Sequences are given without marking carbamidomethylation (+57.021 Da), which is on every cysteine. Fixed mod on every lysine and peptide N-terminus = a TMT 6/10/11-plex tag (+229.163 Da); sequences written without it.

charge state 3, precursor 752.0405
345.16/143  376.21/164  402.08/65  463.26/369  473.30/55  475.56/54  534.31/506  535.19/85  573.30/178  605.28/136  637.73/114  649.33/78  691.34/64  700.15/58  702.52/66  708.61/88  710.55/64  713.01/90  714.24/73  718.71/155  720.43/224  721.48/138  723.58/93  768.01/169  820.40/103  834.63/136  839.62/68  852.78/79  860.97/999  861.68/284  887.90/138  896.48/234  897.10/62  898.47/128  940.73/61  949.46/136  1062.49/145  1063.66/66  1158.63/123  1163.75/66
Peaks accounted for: y1 +K 376.21 | y2 +S 463.26 | y3 +A 534.31 | y4 +W 720.43 | y5 +N 834.63 | b4 691.34 | b5 +E 820.40 | b6 +E 949.46 | b7 +L 1062.49 | b11++ 768.01 | b12++ +W 860.97 | b13++ +A 896.48 | b8-H2O++ 573.30 | b9-H2O++ 637.73 | b13-H2O++ or b13-NH3++ 887.90 | y3 M+1 535.19 | b7 M+1 1063.66
Candidate peptides:
- SCDVEELTEQNWASK (confidence 99%)
PTMs: only the fixed ones | Chemical formula: C90[13C]8H154N22[15N]2O34S | Precursor error: +0.3 ppm | Share of listed intensity explained: 63% | Backbone bonds with an ion: 9 of 14 | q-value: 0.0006 | Organism: Pelagomonas calceolata | Measured neutral mass: 2253.100 Da

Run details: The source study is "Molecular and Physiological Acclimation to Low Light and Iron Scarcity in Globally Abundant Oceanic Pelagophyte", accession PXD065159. This sample is of Pelagomonas calceolata origin. Cell pellets lysed, proteins reduced, alkylated, trypsin digested, C18 desalted, TMT10plex labelled with pooled reference channels, five sets fractionated by high-pH C18 and analysed on an LTQ Orbitrap Velos. The sample: strain: CCMP1756; material: cells; medium: Aquil synthetic seawater; mixed conditions: iron replete, deplete and resupply at high and low light, day and night, plus pooled reference; fraction: 4. Digestion protease: trypsin. Fragmentation was carried out by CID, with LTQ Orbitrap Velos as the instrument. The fragment scans are low resolution (about ±0.5 m/z).